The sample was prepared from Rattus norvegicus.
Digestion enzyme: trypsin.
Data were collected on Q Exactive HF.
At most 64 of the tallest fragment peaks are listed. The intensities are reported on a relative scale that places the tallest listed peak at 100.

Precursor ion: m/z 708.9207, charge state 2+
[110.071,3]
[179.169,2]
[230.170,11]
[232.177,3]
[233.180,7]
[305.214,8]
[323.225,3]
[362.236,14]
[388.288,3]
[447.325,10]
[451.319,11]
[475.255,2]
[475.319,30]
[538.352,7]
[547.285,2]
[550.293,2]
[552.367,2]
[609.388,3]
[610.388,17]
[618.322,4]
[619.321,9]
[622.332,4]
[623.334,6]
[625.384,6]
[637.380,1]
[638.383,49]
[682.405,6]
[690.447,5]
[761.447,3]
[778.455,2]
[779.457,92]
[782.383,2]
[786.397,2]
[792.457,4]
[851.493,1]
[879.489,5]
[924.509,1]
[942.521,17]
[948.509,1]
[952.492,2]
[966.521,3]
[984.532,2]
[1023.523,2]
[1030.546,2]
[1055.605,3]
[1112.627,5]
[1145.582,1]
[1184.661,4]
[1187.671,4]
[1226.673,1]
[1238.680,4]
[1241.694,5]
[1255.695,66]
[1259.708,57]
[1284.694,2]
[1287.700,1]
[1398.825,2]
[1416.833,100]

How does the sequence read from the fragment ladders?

Precursor m/z 708.9207 at 2+ works out to 1415.827 Da neutral mass.

y ions: C-terminus first, starting mass water plus a proton (19.018):
y1 451.319: +432.301 = K(+304.21)
y2 538.352: +87.033 = S
y3 625.384: +87.032 = S
y4 682.405: +57.021 = G
y5 779.457: +97.052 = P
y6 942.521: +163.064 = Y
y7 1055.605: +113.084 = L/I
Subtracting the last y ion from MH+: 361.23 = G with the terminal +304.21

b ions read from the N-terminal end; the starting point is a proton (1.007):
b1 362.236: +361.229 = G with the terminal +304.21
b2 475.319: +113.083 = L/I
b3 638.383: +163.064 = Y
b5 792.457: +154.074 = possibly G + P
b6 879.489: +87.032 = S
b7 966.521: +87.032 = S
From the end of the b ladder to the whole peptide (MH+, less water): 432.30 = K(+304.21)

This spectrum was matched to (tmtpro)-GLYPGSSK(tmtpro), which has a computed mass of 1415.827 Da. The steps do not tell L from I, so the letters chosen there are not shown by the ladders.

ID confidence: almost certain
Labelled peaks:
* 305.214 = cleaved tag
* 362.236 = b1
* 447.325 = a2
* 451.319 = y1
* 475.319 = b2
* 538.352 = y2
* 610.388 = a3
* 625.384 = y3
* 638.383 = b3
* 682.405 = y4
* 761.447 = y5-H2O
* 779.457 = y5
* 792.457 = b5
* 851.493 = a6
* 879.489 = b6
* 924.509 = y6-H2O
* 942.521 = y6
* 948.509 = b7-H2O
* 966.521 = b7
* 1055.605 = y7
* 1416.833 = precursor